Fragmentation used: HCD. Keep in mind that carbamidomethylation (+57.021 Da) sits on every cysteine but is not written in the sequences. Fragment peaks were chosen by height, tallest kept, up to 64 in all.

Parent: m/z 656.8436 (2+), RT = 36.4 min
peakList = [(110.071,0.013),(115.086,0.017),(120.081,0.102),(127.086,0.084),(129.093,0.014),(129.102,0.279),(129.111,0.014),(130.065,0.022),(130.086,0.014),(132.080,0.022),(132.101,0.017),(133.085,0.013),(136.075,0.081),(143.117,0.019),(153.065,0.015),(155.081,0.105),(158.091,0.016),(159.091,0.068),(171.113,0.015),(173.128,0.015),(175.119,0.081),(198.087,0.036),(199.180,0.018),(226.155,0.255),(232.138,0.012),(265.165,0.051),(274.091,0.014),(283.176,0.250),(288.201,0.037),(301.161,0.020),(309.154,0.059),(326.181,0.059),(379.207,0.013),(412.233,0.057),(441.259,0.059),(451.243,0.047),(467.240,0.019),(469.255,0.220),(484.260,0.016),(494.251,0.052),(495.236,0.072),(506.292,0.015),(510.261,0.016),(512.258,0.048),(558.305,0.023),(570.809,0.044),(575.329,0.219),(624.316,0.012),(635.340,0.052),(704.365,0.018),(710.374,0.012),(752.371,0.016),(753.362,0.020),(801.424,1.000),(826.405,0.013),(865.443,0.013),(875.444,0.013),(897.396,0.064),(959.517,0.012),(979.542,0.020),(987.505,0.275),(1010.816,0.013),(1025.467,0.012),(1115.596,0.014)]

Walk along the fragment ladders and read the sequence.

Precursor: m/z 656.8436; charge: 2+; neutral mass: 1311.673 Da.

The y series goes from the C-terminus, and its starting value is water plus a proton (19.018):
y1 175.119: +156.101 = R
y2 232.138: +57.019 = G
y3 379.207: +147.069 = F
y5 575.329: +196.122 = a gap, perhaps P + V
y6 704.365: +129.036 = E
y7 801.424: +97.059 = P
y8 987.505: +186.081 = W
y9 1115.596: +128.091 = K
Subtract the last y ion from the whole peptide (MH+): 197.08 = an unassigned stretch

From a start of one proton (1.007), the b ions read from the N-terminal end:
b 198.087: +197.080 = an unassigned stretch
b 326.181: +128.094 = K
b 512.258: +186.077 = W

The steps fix <gap 197.080>KWPE<gap 196.122>FGR, where a mass stands for residues that they leave open.

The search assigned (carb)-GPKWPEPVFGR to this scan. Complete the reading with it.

Gap 197.080 -> (carb)-GP (197.080)
Gap 196.122 -> PV (196.121)
The peptide's calculated mass is 1311.672 Da.

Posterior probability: 99%
Peak annotations:
mz,ion
801.424,y7
987.505,y8
226.155,int(PK)
575.329,y5
120.081,imm F
175.119,y1
495.236,b4-NH3
159.091,imm W
326.181,b3
309.154,b3-NH3
412.233,int(PKW)
494.251,y8++
512.258,b4
198.087,b2
558.305,y9++
704.365,y6
158.091,y1-NH3
1115.596,y9
129.111,imm R
379.207,y3
232.138,y2